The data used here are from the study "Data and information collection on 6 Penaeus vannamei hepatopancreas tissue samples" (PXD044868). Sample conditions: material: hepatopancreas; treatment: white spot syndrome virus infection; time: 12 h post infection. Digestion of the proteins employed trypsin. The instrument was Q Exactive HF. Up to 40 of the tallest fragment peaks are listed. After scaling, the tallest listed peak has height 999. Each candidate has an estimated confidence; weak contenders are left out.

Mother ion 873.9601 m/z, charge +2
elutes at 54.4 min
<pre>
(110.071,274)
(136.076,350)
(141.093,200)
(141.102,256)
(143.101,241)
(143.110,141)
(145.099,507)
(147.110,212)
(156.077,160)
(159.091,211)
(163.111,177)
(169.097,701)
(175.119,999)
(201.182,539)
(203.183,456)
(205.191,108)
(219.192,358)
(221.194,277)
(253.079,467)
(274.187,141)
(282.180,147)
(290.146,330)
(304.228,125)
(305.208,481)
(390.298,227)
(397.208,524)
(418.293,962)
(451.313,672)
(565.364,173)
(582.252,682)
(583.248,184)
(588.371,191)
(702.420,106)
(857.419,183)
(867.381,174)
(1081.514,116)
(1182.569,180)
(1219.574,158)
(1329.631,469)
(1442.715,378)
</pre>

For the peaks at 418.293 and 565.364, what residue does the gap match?
Gap 147.071: phenylalanine (F), residue mass 147.068.

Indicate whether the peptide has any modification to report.
Yes. Modification(s): an iTRAQ 8-plex tag on the N-terminus.

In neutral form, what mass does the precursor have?
1745.906 Da, the result of (m/z minus 1.00728) times 2.

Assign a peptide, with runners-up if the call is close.
[iTRAQ8plex]-IFTTLGIDYEDR 0.99

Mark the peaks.
175.119 (y(1)+), 290.146 (y(2)+), 582.252 (y(4)+), 867.381 (y(7)+), 1081.514 (y(9)+), 1182.569 (y(10)+), 1329.631 (y(11)+), 418.293 (b(1)+), 565.364 (b(2)+), 390.298 (a(1)+), 136.076 (imm. Y)

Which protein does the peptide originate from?
Prohibitin (C7M84_020176, A0A3R7QAS4), residues 109 to 120 (other genes whose proteins hold it: 2).

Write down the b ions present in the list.
b1 and b2.

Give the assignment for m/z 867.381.
Identity of m/z 867.381: y(7)+ - the last 7 residues (GIDYEDR), charge 1+.